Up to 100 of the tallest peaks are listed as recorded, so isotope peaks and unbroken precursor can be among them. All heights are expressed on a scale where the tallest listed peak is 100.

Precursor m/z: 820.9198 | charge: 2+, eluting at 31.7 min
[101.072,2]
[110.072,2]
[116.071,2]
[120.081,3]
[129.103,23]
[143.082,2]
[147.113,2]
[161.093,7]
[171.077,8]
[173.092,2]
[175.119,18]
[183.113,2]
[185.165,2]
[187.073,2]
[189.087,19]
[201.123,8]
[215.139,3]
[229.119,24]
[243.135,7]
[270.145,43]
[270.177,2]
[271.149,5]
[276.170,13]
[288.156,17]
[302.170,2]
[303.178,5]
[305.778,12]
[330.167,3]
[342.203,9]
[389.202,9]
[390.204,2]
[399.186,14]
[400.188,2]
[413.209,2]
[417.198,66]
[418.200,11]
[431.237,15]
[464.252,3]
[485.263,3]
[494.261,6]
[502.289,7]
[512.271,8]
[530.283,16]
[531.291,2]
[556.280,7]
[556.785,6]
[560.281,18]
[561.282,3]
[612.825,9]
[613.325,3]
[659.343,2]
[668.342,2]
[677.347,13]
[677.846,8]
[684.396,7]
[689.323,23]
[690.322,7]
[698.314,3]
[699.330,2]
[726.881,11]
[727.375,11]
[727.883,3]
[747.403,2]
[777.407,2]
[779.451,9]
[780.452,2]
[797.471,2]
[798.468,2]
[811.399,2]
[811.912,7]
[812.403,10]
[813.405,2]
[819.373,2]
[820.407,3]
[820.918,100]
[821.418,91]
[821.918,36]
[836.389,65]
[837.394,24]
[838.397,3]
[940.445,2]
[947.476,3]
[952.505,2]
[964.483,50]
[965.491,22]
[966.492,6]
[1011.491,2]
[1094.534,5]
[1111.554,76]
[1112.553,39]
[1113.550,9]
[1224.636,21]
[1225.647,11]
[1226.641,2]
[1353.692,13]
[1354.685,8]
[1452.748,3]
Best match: STVEIFKFEEQQR
How sure: 99%
PTMs: none; Formula: C73H113N19O24; Precursor error: +2.7 ppm; Bond coverage: 12 of 12; Protein match: Serum paraoxonase/lactonase 3 (PON3, Q15166); Protein's organism: Homo sapiens; Order not shown by the fragments: none
Marked peaks:
101.072: Imm-Q
120.081: Imm-F
161.093: a2
171.077: b2-18
175.119: y1
183.113: int(TV-18)
189.087: b2
201.123: int(TV)
215.139: int(EI-28)
229.119: int(VE)
243.135: int(EI)
270.145: b3-18
271.149: b3-18 iso1
276.170: int(FK)
288.156: b3
303.178: y2
330.167: int(TVE)
342.203: int(VEI)
389.202: a4
390.204: int(EIF)
399.186: b4-18
400.188: b4-18 iso1
417.198: b4
418.200: b4 iso1
431.237: y3
502.289: a5
512.271: b5-18
530.283: b5
531.291: b5 iso1
556.280: y8^2+
556.785: y8^2+ iso1
560.281: y4
561.282: y4 iso1
612.825: y9^2+
613.325: y9^2+ iso1
659.343: b6-18
668.342: y10-18^2+
677.347: b6
689.323: y5
690.322: y5 iso1
726.881: y11^2+
777.407: y12^2+
811.912: p-18^2+
812.403: p-17^2+
820.918: p^2+
821.418: p^2+ iso1
821.918: p^2+ iso2
836.389: y6
837.394: y6 iso1
838.397: y6 iso2
952.505: b8
964.483: y7
965.491: y7 iso1
966.492: y7 iso2
1094.534: y8-17
1111.554: y8
1112.553: y8 iso1
1113.550: y8 iso2
1224.636: y9
1225.647: y9 iso1
1226.641: y9 iso2
1353.692: y10
1354.685: y10 iso1
1452.748: y11

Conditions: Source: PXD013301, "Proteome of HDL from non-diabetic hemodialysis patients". Species: Homo sapiens. Experimental condition: material: HDL from plasma; clinical group: hemodialysis, non-diabetic. The digest was prepared with trypsin. Acquisition was done on Q Exactive.